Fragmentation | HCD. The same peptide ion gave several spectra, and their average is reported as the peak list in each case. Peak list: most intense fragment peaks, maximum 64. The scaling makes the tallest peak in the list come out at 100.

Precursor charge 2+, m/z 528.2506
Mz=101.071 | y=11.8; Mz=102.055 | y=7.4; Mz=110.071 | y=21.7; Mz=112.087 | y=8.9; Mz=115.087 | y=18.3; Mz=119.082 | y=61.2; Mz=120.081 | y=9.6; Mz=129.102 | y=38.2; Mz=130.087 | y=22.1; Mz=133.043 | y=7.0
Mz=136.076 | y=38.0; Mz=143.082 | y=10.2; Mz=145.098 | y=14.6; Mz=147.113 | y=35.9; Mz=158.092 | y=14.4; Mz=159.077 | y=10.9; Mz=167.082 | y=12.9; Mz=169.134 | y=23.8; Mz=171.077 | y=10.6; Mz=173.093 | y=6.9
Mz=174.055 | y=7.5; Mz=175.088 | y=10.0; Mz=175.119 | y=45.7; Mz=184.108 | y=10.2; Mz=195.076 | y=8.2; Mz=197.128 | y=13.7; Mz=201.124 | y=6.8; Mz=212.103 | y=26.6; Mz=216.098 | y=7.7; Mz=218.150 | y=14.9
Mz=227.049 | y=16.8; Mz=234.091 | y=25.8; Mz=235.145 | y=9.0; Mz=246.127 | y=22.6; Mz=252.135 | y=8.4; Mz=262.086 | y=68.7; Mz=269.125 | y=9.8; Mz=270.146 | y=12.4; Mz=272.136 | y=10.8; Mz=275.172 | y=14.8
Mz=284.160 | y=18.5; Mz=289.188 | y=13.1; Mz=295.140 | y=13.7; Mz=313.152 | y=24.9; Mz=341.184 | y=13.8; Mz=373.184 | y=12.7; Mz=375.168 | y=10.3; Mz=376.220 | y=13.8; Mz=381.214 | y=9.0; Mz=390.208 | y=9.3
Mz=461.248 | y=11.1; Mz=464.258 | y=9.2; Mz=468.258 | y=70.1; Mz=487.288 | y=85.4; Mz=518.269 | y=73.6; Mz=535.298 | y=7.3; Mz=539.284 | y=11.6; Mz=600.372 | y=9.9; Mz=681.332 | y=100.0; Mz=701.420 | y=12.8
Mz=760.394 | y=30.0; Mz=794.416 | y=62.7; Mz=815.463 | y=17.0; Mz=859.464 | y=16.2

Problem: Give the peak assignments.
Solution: 175.12 is y1+ +R, 390.21 is y4+ +TGG, 461.25 is y5+ +A, 518.27 is y6+ +G, 681.33 is y7+ +Y, 794.42 is y8+ +L, 262.09 is b2+ +TC[Carbamidomethyl], 375.17 is b3+ +L, 158.09 is y1-NH3+, 272.14 is y3-NH3+, 373.18 is y4-NH3+, 234.09 is a2+, 216.10 is int(TGG), 112.09 is immonium R-NH3, 133.04 is immonium C(cam), 136.08 is immonium Y

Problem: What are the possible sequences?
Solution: TC[Carbamidomethyl]LYGATGGR (confidence 0.99)

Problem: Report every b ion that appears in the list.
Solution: b2 and b3.

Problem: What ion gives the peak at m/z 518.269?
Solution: m/z 518.269 is identified as y6+, representing the last 6 residues (GATGGR), charge 1+.